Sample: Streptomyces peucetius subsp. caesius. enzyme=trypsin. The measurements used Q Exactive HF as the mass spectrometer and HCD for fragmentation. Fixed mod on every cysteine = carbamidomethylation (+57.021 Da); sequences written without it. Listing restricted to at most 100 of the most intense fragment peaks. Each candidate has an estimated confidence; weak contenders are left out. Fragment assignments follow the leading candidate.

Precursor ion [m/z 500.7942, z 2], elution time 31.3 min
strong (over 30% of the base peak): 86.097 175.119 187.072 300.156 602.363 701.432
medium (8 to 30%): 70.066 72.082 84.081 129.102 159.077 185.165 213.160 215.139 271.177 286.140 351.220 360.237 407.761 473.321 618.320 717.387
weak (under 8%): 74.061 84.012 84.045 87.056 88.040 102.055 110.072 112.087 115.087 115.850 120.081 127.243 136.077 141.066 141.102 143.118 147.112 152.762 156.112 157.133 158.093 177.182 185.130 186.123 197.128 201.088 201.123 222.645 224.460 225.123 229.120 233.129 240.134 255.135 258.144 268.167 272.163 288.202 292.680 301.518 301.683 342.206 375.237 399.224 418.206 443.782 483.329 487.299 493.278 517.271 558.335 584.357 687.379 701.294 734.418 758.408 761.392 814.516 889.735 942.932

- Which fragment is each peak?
  175.119 [y(1)], 360.237 [y(3)], 473.321 [y(4)], 602.363 [y(5)], 301.683 [y(5) 2+], 701.432 [y(6)], 351.220 [y(6) 2+], 814.516 [y(7)], 407.761 [y(7) 2+], 187.072 [b(2)], 300.156 [b(3)], 399.224 [b(4)], 158.093 [y(1)-NH3], 584.357 [y(5)-H2O], 292.680 [y(5)-H2O 2+], 88.040 [a(1)], 159.077 [a(2)], 272.163 [a(3)], 157.133 [int AL-CO], 185.130 [int AL], 185.165 [int LV-CO], 186.123 [int GK], 201.123 [int VE-CO], 213.160 [int LV], 229.120 [int VE], 72.082 [imm(V)], 84.045 [imm(E-H2O)], 84.081 [imm(K-NH3)], 86.097 [imm(L/I)], 102.055 [imm(E)], 112.087 [imm(R-NH3)]

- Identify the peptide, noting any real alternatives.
  DALVELGKR
Certainty: confident
Could also be: none found